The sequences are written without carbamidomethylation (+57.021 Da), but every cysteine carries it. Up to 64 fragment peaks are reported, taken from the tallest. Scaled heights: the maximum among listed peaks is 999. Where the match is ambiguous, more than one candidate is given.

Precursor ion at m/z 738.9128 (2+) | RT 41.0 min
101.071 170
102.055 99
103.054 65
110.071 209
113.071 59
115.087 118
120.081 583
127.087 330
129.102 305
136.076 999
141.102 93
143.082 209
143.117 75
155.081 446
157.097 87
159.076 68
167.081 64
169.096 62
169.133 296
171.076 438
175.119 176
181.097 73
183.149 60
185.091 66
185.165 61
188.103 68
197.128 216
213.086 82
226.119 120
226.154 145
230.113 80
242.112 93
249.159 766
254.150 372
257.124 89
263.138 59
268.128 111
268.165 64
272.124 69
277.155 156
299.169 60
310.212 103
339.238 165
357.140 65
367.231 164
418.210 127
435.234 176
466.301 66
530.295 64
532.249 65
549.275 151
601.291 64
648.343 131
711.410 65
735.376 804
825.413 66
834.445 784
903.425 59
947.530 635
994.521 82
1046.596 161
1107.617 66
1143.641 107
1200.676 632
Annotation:
- y(1) +R, 175.119
- y(3) +PY, 435.234
- y(4) +N, 549.275
- y(5) +V, 648.343
- y(6) +S, 735.376
- y(7) +V, 834.445
- y(8) +L, 947.530
- y(9) +V, 1046.596
- y(10) +P, 1143.641
- y(11) +G, 1200.676
- b(2) +YI, 277.155
- b(5) +GPV, 530.295
- y(3)-17, 418.210
- y(4)-17, 532.249
- a(2), 249.159
- internal GP-28, 127.087
- internal GP, 155.081
- internal PV-28, 169.133
- internal PV, 197.128
- internal GPV, 254.150
- internal IGP, 268.165
- internal PVL, 310.212
- internal IGPV, 367.231
- Imm-Y, 136.076
Candidate: YIGPVLVSVNPYR [near certain]
Modifications: none; Elemental formula: C70H109N17O18; Error: -1.8 ppm; Share of listed intensity explained: 63%; Bonds covered: 10 of 12; From protein: Unconventional myosin-Ic (MYO1C, O00159); Residues: 79-91; Neutral mass: 1475.811 Da

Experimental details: Derived from Homo sapiens. The sample: run type: fraction series; strain: MHCC97H; material: cells; health: hepatocellular carcinoma; method: Q Exactive, data-dependent LC-MS/MS. The experiment used HCD for fragmentation.